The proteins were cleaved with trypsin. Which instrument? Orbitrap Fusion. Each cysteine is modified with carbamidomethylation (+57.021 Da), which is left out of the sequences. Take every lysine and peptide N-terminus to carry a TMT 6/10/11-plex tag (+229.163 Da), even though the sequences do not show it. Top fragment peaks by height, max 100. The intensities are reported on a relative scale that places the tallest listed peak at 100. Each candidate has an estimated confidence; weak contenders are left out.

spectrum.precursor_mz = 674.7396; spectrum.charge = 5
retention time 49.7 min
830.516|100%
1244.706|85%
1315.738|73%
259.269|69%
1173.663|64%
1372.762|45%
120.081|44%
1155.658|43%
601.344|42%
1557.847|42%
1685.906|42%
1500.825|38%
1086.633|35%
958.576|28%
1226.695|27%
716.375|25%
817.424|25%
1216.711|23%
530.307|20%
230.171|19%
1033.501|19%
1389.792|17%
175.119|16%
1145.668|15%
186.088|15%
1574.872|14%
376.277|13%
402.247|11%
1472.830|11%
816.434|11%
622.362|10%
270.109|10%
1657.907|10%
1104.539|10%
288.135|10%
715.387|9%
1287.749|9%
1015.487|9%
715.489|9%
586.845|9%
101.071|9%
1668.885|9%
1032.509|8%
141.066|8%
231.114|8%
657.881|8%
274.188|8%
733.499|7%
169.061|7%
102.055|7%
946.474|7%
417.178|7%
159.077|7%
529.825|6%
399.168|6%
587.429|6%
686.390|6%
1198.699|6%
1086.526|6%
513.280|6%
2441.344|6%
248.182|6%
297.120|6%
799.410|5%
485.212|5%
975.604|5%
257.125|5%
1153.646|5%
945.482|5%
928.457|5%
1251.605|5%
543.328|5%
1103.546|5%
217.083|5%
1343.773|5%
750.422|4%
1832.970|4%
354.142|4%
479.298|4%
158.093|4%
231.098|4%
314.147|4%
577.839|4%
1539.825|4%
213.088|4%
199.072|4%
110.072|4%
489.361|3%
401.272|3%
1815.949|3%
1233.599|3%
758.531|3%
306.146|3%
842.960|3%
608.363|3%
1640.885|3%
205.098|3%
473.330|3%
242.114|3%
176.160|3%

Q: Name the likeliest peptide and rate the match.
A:
  KQNQQSAAGQGQFGTEFASETDAQQVR	almost certain, 99%

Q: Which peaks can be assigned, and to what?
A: 101.071 is immonium Q; 102.055 is immonium E; 120.081 is immonium F; 158.093 is y1-NH3; 175.119 is y1; 230.171 is tag ion; 257.125 is int AGQ; 274.188 is y2; 288.135 is int FGT-H2O; 306.146 is int FGT; 314.147 is int QGQ; 402.247 is y3; 479.298 is b4^2+; 513.280 is y4-NH3; 530.307 is y4; 543.328 is b5^2+; 577.839 is b6-H2O^2+; 586.845 is b6^2+; 587.429 is b1; 601.344 is y5; 622.362 is b7^2+; 657.881 is b8^2+; 686.390 is b9^2+; 715.489 is b2; 716.375 is y6; 750.422 is b10^2+; 799.410 is y7-H2O; 817.424 is y7; 842.960 is b12^2+; 928.457 is y8-H2O; 1015.487 is y9-H2O; 1033.501 is y9; 1086.526 is y10-H2O; 1104.539 is y10; 1155.658 is b6-NH3; 1226.695 is b7-NH3; 1233.599 is y11-H2O; 1251.605 is y11; 1539.825 is b11-NH3

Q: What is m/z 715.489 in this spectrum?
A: That peak, m/z 715.489, is b2: the first 2 residues (KQ), charge 1+.

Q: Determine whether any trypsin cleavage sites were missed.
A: 1 found, after K1.